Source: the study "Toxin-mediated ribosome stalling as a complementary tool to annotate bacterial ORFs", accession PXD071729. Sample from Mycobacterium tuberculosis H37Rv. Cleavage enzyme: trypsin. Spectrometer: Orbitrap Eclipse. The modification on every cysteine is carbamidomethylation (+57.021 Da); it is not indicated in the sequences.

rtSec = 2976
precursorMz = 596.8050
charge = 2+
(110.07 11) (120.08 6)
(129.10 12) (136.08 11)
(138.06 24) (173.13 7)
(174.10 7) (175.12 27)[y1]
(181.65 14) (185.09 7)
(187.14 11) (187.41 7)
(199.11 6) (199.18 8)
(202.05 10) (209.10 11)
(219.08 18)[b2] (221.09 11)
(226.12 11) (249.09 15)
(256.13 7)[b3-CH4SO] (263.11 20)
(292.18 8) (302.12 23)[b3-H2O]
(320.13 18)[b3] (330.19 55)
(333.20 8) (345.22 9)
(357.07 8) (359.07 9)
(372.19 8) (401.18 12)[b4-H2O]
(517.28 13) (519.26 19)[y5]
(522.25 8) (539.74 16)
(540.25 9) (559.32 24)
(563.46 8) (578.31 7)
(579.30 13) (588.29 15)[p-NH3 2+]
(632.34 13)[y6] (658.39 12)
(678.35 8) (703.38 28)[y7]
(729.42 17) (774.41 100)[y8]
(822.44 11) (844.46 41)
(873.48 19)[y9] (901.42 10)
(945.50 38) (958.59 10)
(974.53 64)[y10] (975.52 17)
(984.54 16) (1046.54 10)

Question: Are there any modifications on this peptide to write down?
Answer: Yes, it is modified: oxidation on M2.

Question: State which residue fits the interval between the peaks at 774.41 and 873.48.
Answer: Subtraction gives 99.07, which matches the residue mass of valine (V) (99.07).

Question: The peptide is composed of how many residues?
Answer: 12 residues.

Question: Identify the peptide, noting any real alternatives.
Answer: AM(ox)TVAALSAADR
Reliability: secure